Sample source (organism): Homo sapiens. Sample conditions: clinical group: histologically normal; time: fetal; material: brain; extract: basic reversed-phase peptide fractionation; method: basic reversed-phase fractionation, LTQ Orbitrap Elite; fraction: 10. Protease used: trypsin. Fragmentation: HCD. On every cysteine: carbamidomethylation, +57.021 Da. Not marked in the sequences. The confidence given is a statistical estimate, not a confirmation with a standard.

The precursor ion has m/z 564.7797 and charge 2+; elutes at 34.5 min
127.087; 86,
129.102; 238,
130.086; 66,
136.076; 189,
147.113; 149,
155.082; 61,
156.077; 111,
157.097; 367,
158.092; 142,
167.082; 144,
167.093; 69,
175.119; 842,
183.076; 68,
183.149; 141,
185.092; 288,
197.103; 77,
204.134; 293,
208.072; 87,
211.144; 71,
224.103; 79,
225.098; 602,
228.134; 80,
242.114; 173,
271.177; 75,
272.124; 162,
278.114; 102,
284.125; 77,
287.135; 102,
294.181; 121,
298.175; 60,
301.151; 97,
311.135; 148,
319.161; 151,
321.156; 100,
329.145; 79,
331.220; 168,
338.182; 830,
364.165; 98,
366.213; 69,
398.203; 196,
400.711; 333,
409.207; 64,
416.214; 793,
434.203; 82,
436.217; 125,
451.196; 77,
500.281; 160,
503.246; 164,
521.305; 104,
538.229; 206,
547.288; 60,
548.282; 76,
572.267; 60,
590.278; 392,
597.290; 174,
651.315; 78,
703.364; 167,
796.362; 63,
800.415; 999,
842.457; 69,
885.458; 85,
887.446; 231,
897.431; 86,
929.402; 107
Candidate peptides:
  SGPSPLSSPN[+0.9840]GK: 0.99
PTMs: deamidation on N10
Calculated mass: 1127.5459 Da
Precursor mass error: -0.9 ppm
Share of listed intensity explained: 44%
Precursor neutral mass: 1127.545 Da
Residues the ladder does not order: S1-P3
Peaks accounted for:
mz,ion
129.102,y1-H2O
130.086,y1-NH3
147.113,y1
204.134,y2
224.103,b3-H2O
242.114,b3
272.124,internal SSP
298.175,internal SPL
301.151,y3-H2O
311.135,b4-H2O
319.161,y3
329.145,b4
398.203,y4-H2O
400.711,y8(2+)
416.214,y4
503.246,y5
572.267,y6-H2O
590.278,y6
597.290,internal PLSSPN[+0.9840]
703.364,y7
800.415,y8
887.446,y9